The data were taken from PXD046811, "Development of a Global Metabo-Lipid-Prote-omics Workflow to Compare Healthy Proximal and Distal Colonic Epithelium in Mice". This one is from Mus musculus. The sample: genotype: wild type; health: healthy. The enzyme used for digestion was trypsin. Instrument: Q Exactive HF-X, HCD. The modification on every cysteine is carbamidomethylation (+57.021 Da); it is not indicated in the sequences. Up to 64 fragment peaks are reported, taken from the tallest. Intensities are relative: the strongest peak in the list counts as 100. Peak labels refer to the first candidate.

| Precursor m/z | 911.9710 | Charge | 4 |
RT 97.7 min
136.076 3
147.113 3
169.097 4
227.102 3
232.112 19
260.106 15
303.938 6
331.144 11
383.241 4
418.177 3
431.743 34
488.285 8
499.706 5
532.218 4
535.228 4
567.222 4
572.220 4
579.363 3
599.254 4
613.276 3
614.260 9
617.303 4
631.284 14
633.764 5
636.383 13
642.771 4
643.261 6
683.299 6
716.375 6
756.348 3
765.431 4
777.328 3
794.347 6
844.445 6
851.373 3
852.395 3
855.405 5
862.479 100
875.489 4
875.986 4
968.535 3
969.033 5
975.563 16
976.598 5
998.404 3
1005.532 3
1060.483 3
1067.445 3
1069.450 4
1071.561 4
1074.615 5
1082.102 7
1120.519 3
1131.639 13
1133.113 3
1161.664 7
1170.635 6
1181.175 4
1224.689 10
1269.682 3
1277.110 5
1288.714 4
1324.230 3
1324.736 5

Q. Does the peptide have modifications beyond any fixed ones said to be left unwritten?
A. Yes, report oxidation on M9.

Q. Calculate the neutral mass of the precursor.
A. 3643.855 Da. Working: subtract the proton mass 1.00728 from the m/z, then multiply by 4.

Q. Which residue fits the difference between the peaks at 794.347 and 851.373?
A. A difference of 57.026 is observed; it matches glycine (G), residue mass 57.021.

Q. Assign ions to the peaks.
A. y1 +K at 147.113; y3 +HV at 383.241; y5 +PV at 579.363; y6 +G at 636.383; y7 +E at 765.431; y8 +P at 862.479; y8(2+) at 431.743; y9 +L at 975.563; y9(2+) at 488.285; y11 +SV at 1161.664; y17(2+) at 875.489; y19(2+) +SV at 968.535; y21(2+) +NL at 1082.102; y22(2+) +V at 1131.639; y23(2+) +V at 1181.175; y24(2+) +S at 1224.689; y25(2+) +Q at 1288.714; y26(2+) +A at 1324.230; y29(3+) +YGM(ox) at 1005.532; b2 +CV at 260.106; b3 +A at 331.144; b4 +S at 418.177; b5 +N at 532.218; b6 +V at 631.284; b7 +Y at 794.347; b8 +G at 851.373; b9 +M(ox) at 998.404; b10 +A at 1069.450; b6-H2O at 613.276; b6-NH3 at 614.260; b7-NH3 at 777.328; b25-H2O(2+) at 1277.110; a2 at 232.112; internal-PE at 227.102; internal-PEGPVH at 617.303; immonium Y at 136.076; y17(2+) M+1 at 875.986; y19(2+) M+1 at 969.033; y26(2+) M+1 at 1324.736

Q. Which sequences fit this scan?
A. CVASNVYGM(ox)AQSVVNLSVHGPPTVSVLPEGPVHVK
Match confidence: 99%

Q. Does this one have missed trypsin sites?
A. No missed sites.

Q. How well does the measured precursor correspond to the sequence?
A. Error +1.6 ppm vs. calculated m/z 911.9695.

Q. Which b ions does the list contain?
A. b2, b3, b4, b5, b6, b7, b8, b9 and b10.

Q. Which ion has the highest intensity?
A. m/z 862.479 = y8; the last 8 residues (PEGPVHVK), charge 1+.